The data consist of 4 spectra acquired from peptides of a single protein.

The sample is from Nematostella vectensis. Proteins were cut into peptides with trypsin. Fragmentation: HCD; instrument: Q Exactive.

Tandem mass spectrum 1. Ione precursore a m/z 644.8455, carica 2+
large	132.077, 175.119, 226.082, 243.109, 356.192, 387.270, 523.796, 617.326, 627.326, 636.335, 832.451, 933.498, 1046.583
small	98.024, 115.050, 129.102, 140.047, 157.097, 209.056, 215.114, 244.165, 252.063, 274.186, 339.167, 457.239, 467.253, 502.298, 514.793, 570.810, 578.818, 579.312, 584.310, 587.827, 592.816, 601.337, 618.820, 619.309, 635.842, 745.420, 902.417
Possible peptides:
* NQLTSKDDIVR - confident, 99%
Peak labels: y1 at 175.119; y2 at 274.186; y3 at 387.270; y4 at 502.298; y5 at 617.326; y6 at 745.420; y7 at 832.451; y8 at 933.498; y8^2 at 467.253; y9 at 1046.583; y9^2 at 523.796; y10^2 at 587.827; b2 at 243.109; b3 at 356.192; b4 at 457.239; b8 at 902.417; y9-H2O^2 at 514.793; y10-H2O^2 at 578.818; y10-NH3^2 at 579.312; b2-NH3 at 226.082; b3-NH3 at 339.167; a2 at 215.114; prec-H2O^2 at 635.842; prec-NH3^2 at 636.335

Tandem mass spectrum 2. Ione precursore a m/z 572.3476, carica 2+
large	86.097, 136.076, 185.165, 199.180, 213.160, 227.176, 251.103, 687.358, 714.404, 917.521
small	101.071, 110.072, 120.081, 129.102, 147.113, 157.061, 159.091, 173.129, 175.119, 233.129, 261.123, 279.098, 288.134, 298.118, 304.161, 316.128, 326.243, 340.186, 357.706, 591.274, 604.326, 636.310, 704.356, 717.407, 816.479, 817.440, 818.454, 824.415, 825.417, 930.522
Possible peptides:
* ILTVIIQGMR - probable, 90%
Peak labels: y1 at 175.119; y5 at 604.326; y6 at 717.407; y7 at 816.479; y8 at 917.521; b2 at 227.176; a2 at 199.180; imm. L/I at 86.097; imm. Q at 101.071
Looks chimeric with: IVLLLTADER (2+), giving b2 at 213.160; y2 at 304.161; b3 at 326.243; y5 at 591.274; y6 at 704.356; y7 at 817.440; y8 at 930.522

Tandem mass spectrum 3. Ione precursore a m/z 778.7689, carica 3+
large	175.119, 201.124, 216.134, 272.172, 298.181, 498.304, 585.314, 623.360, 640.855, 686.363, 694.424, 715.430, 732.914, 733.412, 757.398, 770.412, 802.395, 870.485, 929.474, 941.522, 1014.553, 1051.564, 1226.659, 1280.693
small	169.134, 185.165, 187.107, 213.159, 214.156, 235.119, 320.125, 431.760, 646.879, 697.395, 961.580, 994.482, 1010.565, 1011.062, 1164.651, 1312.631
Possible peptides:
* SVKPHILSVFGDIALATGPHFK - confident, 99%
Peak labels: y5 at 585.314; y6 at 686.363; y7 at 757.398; y8 at 870.485; y9 at 941.522; y12 at 1226.659; y19^2 at 1010.565; b2 at 187.107; b8^2 at 431.760; b9 at 961.580; b12 at 1280.693; b12^2 at 640.855; b13^2 at 697.395; b14^2 at 732.914; b3-NH3 at 298.181; int LS at 201.124; int PH at 235.119; int FGD at 320.125; b14^2+i at 733.412; y19^2+i at 1011.062

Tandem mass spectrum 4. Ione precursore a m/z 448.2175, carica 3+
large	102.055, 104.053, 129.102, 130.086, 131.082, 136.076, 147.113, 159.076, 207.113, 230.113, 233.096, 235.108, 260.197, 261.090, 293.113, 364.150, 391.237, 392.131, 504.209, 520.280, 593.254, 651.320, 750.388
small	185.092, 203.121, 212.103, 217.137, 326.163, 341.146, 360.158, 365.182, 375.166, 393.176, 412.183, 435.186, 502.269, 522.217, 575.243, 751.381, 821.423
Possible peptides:
* SAAYEAVMEMIK - confident, 99%
Peak labels: y1 at 147.113; y2 at 260.197; y3 at 391.237; y4 at 520.280; y5 at 651.320; y5^2 at 326.163; y6 at 750.388; y7 at 821.423; b2 at 159.076; b3 at 230.113; b4 at 393.176; b5 at 522.217; b6 at 593.254; y1-H2O at 129.102; y1-NH3 at 130.086; y4-H2O at 502.269; b3-H2O at 212.103; b4-H2O at 375.166; b5-H2O at 504.209; b6-H2O at 575.243; a2 at 131.082; a4 at 365.182; int AY-CO at 207.113; int ME-CO at 233.096; int AY at 235.108; int ME at 261.090; int YE at 293.113; int VME at 360.158; int AYE at 364.150; int MEM at 392.131; int AAYE at 435.186; imm. E at 102.055; imm. M at 104.053; imm. Y at 136.076

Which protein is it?
Importin N-terminal domain-containing protein (NEMVEDRAFT_v1g182805, A7RWP4).

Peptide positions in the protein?
NQLTSKDDIVR (63-73), ILTVIIQGMR (172-181), SAAYEAVMEMIK (525-536), SVKPHILSVFGDIALATGPHFK (708-729).

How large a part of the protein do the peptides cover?
covered=55; length=875 residues; coverage=6%